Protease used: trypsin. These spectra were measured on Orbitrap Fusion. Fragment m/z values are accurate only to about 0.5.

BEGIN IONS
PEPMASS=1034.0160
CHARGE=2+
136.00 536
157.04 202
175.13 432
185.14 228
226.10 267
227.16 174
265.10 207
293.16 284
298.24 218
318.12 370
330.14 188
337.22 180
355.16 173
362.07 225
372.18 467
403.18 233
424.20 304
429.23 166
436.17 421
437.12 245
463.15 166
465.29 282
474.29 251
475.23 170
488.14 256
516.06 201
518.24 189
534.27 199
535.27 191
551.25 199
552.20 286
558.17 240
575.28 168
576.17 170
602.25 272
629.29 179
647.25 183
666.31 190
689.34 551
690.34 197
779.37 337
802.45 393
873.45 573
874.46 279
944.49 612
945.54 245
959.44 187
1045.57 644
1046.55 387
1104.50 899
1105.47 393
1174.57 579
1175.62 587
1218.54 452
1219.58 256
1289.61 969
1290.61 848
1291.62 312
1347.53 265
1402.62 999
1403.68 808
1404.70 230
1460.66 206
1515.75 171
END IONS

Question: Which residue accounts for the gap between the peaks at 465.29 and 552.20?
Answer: The gap comes to 86.91. The residue that fits is serine (S), residue mass 87.03.

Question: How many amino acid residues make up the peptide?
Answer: 19 residues long.

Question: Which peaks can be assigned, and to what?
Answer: 175.13 = y1, 403.18 = y3, 474.29 = y4, 575.28 = y5, 689.34 = y6, 802.45 = y7, 873.45 = y8, 944.49 = y9, 1045.57 = y10, 1174.57 = y11, 1289.61 = y12, 1402.62 = y13, 1515.75 = y14, 465.29 = b4, 552.20 = b5, 157.04 = y1-18, 558.17 = y5-17, 318.12 = b3-18, 534.27 = b5-18, 647.25 = b6-18, 136.00 = imm Y, 690.34 = y6 isotope, 874.46 = y8 isotope, 945.54 = y9 isotope, 1046.55 = y10 isotope, 1290.61 = y12 isotope, 1403.68 = y13 isotope

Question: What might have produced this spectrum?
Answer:
- ATYESILDETAAINTALDR (prob. 99%)

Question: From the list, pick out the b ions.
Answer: b4 and b5.

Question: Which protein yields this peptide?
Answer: Cyanophycin synthetase (Tery_1965, Q113V7), residues 834 to 852.